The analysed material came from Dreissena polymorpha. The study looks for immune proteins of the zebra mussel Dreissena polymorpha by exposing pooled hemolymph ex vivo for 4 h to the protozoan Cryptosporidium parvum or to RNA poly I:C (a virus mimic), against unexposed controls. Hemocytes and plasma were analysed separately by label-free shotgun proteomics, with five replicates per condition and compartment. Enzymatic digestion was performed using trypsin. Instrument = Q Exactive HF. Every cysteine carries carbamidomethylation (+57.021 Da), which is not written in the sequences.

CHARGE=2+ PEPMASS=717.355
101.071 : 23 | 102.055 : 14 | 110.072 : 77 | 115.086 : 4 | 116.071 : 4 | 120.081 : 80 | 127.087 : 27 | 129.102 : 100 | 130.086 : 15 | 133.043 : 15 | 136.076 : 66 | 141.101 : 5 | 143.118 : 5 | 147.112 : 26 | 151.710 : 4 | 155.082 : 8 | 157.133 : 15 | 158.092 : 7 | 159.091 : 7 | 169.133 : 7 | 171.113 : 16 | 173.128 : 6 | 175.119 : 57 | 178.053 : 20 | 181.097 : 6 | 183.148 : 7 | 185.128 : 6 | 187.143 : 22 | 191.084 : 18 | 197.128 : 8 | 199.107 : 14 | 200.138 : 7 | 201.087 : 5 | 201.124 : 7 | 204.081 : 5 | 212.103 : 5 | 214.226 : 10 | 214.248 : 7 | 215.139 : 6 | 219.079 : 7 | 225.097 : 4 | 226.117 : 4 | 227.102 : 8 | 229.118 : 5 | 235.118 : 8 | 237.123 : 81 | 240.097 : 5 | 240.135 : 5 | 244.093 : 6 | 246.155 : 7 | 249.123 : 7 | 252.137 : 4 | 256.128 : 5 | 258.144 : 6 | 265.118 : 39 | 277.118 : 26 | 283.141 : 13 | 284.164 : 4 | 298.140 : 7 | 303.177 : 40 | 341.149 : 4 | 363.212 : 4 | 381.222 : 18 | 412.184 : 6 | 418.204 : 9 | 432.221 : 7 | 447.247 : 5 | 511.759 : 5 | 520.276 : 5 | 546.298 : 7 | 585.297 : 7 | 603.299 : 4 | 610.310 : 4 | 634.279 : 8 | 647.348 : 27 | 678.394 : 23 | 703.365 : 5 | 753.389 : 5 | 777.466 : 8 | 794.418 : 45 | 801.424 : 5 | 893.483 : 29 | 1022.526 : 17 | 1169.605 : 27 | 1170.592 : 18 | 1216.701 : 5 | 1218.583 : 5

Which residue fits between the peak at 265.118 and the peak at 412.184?
Between the peaks lies a gap of 147.066, matching phenylalanine (F), for which the residue mass is 147.068.

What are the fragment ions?
175.119 = y1+ +R, 303.177 = y3+ +AG, 418.204 = y4+ +D, 546.298 = y5+ +K, 647.348 = y6+ +T, 794.418 = y7+ +F, 893.483 = y8+ +V, 447.247 = y8++, 1022.526 = y9+ +E, 511.759 = y9++, 1169.605 = y10+ +F, 585.297 = y10++, 265.118 = b2+ +TY, 412.184 = b3+ +F, 158.092 = y1-NH3+, 237.123 = a2+, 201.124 = internal EV-CO, 229.118 = internal EV, 244.093 = internal DAG, 249.123 = internal FT, 277.118 = internal FE, 102.055 = immonium E, 120.081 = immonium F, 136.076 = immonium Y

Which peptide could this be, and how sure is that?
1) TYFEVFTKDAGR: 0.99

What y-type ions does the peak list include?
y1, y3, y4, y5, y6, y7, y8, y9 and y10.

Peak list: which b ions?
b2 and b3.

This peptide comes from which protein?
Uncharacterized protein (DPMN_118122, A0A9D4JN80), residues 175 to 186.